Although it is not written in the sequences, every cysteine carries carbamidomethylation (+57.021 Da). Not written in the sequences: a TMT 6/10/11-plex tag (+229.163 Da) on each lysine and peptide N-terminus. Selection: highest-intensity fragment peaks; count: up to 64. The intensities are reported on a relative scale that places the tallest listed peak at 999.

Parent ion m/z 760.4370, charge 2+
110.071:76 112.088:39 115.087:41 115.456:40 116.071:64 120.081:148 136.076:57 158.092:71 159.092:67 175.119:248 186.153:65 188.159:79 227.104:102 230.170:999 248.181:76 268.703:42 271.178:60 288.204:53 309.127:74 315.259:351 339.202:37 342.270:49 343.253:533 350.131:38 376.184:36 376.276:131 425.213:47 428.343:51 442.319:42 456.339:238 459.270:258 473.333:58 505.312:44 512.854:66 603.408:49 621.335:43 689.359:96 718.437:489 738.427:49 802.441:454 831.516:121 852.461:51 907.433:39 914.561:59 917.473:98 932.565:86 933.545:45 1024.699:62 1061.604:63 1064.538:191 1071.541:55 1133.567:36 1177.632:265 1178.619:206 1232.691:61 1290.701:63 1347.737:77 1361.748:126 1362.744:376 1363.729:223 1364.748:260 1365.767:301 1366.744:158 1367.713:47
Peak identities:
y1 +R	175.119
y2 +L	288.204
y4 +GN	459.270
y6 +TE	689.359
y7 +I	802.441
y8 +D	917.473
y9 +F	1064.538
y10 +I	1177.632
b1 +I	343.253
b2 +I	456.339
b3 +F	603.408
b4 +D	718.437
b5 +I	831.516
b6 +T	932.565
b7 +E	1061.604
b9 +GN	1232.691
y1-NH3	158.092
y2-NH3	271.178
b6-H2O	914.561
a1	315.259
a2	428.343
int IFD	376.184
immonium R-NH3	112.088
immonium F	120.081
cleaved tag	230.170
ID: IIFDITEGNLR
Confidence: 0.99
Mods: only the fixed ones
Molecular formula: C66[13C]4H115N16[15N]O20
Explained intensity: 59%
Backbone bonds with an ion: 9 of 10
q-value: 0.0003
Neutral mass: 1518.859 Da
Order not shown by the fragments: G8-N9

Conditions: The biological material was derived from Homo sapiens. Recorded for this sample: material: vitreous humor. The proteins were cleaved with trypsin. Fragmentation by HCD; spectra measured on Orbitrap Exploris 480.